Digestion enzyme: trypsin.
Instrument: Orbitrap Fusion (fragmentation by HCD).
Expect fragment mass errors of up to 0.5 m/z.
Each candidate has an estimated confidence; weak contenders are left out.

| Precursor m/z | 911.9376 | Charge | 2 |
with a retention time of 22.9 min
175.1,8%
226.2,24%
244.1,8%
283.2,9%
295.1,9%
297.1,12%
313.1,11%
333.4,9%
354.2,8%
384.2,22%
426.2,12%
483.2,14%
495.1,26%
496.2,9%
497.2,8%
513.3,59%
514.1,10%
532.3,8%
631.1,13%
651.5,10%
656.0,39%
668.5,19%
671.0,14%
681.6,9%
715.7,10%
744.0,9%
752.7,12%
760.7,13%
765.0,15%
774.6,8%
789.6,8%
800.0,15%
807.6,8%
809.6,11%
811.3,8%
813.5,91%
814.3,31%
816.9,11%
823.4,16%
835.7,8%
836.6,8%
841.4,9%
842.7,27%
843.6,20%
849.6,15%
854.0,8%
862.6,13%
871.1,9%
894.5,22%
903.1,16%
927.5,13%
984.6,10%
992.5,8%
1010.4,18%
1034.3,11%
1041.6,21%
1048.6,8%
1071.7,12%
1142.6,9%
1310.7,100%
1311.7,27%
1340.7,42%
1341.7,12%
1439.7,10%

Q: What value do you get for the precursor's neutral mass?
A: The calculation (m/z − 1.00728) × 2 returns 1821.861 Da.

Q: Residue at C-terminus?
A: Residue: arginine (R).

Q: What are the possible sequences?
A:
- SPQAEPATGGNPPSAQTGR, firm, 99%

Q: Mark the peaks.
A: 175.1 -> y1, 532.3 -> y5, 813.5 -> y8, 927.5 -> y9, 984.6 -> y10, 1041.6 -> y11, 1142.6 -> y12, 1310.7 -> y14, 656.0 -> y14^2, 1439.7 -> y15, 313.1 -> b3, 384.2 -> b4, 513.3 -> b5, 1010.4 -> b11, 295.1 -> b3-H2O, 992.5 -> b11-H2O, 903.1 -> p-H2O^2, 514.1 -> b5 13C, 1311.7 -> y14 13C

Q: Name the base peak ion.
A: The peak at m/z 1310.7 belongs to y14, i.e. the last 14 residues (PATGGNPPSAQTGR), charge 1+.

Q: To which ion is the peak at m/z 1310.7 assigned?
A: m/z 1310.7 is y14: the last 14 residues (PATGGNPPSAQTGR), charge 1+.

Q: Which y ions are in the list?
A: y1, y5, y8, y9, y10, y11, y12, y14 and y15.